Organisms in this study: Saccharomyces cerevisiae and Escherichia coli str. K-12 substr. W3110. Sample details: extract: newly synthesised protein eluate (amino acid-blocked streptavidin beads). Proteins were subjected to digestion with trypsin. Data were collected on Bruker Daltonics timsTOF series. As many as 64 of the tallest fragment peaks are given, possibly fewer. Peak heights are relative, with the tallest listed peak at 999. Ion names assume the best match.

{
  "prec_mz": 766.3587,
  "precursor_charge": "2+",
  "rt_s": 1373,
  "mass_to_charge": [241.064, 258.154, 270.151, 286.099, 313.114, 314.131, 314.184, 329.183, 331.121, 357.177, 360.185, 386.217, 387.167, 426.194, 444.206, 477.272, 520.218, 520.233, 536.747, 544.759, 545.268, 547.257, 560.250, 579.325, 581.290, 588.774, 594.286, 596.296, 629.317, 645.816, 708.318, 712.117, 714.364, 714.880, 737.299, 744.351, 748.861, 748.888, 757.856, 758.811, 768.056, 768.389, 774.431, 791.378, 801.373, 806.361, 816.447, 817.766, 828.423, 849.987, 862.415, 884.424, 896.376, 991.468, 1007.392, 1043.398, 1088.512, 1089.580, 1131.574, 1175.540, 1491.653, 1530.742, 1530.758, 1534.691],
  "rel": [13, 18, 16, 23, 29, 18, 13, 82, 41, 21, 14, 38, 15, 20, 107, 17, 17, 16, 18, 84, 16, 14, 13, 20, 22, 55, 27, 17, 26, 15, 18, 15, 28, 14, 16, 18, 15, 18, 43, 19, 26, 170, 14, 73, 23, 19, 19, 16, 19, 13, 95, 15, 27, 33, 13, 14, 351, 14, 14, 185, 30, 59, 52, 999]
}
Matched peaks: y_3+ +NPR (386.217), y_6+ +YQN (791.378), y_7+ +A (862.415), y_9+ +PE (1088.512), y_9++ (544.759), y_10+ +S (1175.540), b_4+ (357.177), b_5+ +S (444.206), b_5-H2O+ (426.194), a_4+ (329.183), int(YQNN) (520.218)
Hits:
#1 DAGLSPEAYQNNPR (90%)
Molecular formula: C64H98N20O24; Monoisotopic mass: 1530.7063 Da; Precursor error: -2.2 ppm; Backbone bonds with an ion: 5 of 13; Source protein: 3-oxoacyl-[acyl-carrier-protein] synthase 1 (fabB, P0A953); Residues: 85-98; Species: Escherichia coli; Termini: one end was not made by the enzyme; Stretches of unproven order: D1-L4, P6-E7, Y9-N11, N12-R14